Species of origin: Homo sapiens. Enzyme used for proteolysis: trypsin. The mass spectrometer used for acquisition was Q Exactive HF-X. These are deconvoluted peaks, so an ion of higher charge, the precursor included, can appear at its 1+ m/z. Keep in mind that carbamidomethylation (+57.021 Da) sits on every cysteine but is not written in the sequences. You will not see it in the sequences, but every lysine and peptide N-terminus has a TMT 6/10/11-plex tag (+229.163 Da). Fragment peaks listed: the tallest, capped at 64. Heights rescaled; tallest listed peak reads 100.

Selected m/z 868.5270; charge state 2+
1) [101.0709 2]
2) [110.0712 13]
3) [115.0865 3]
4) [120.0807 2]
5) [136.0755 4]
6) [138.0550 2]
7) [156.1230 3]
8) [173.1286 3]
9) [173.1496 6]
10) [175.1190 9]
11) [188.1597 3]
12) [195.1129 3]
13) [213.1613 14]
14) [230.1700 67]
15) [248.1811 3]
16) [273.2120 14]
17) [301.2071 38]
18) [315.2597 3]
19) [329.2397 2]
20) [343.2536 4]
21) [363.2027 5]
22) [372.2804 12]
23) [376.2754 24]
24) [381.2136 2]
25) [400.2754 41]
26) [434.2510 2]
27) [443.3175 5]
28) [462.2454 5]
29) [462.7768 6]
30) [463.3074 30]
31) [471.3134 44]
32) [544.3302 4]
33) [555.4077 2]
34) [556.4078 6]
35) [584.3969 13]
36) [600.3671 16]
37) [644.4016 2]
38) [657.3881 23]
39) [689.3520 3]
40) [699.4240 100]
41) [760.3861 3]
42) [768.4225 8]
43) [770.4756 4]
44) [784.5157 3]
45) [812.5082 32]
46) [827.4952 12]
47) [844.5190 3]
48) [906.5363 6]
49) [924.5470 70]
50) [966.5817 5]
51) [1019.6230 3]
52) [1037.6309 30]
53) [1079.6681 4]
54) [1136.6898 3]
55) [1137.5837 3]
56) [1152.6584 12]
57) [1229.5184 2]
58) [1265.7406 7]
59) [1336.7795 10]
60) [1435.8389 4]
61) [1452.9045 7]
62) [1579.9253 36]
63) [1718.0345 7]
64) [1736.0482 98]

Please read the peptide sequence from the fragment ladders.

Precursor m/z 868.5270, charge 2+, neutral mass 1735.039 Da.

y ladder as read from the C-terminus, with water plus a proton (19.018) as the base:
y1 376.2754: +357.2576 = K(+229.16)
y2 463.3074: +87.0320 = S
y3 600.3671: +137.0597 = H
y4 657.3881: +57.0210 = G
y5 770.4756: +113.0875 = L/I
y6 827.4952: +57.0196 = G
y7 924.5470: +97.0518 = P
y8 1037.6309: +113.0839 = L/I
y9 1152.6584: +115.0275 = D
y10 1265.7406: +113.0822 = L/I
y11 1336.7795: +71.0389 = A
y12 1435.8389: +99.0594 = V
Gap from the last y ion to MH+: 300.21 = A with the terminal +229.16

b series (read from the N-terminus; start 1.007, a proton):
b1 301.2071: +300.1998 = A with the terminal +229.16
b2 400.2754: +99.0683 = V
b3 471.3134: +71.0380 = A
b4 584.3969: +113.0835 = L/I
b5 699.4240: +115.0271 = D
b6 812.5082: +113.0842 = L/I
b8 966.5817: +154.0735 = a gap (could be G + P, in either order)
b9 1079.6681: +113.0864 = L/I
b10 1136.6898: +57.0217 = G
MH+ minus water minus the last b ion: 581.35 = a gap (residues unknown)

The sequence assigned to this spectrum is AVAIDLPGLGHSK, and its computed mass is 1735.040 Da. Telling L from I takes more than these masses.

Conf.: 0.99
Fragment annotation:
b5	699.4240
precursor	1736.0482
y7	924.5470
intact tag	230.1700
b3	471.3134
b2	400.2754
b1	301.2071
b6	812.5082
y8	1037.6309
y2	463.3074
y1	376.2754
y4	657.3881
y3	600.3671
a1	273.2120
Imm-H	110.0712
b4	584.3969
y9	1152.6584
y6	827.4952
a2	372.2804
y11	1336.7795
y10	1265.7406
y7²⁺	462.7768
y7-H2O	906.5363
int PGLGH	462.2454
a3	443.3175
b8	966.5817
y5	770.4756
y12	1435.8389
b9	1079.6681
y8-H2O	1019.6230
b10	1136.6898
a6	784.5157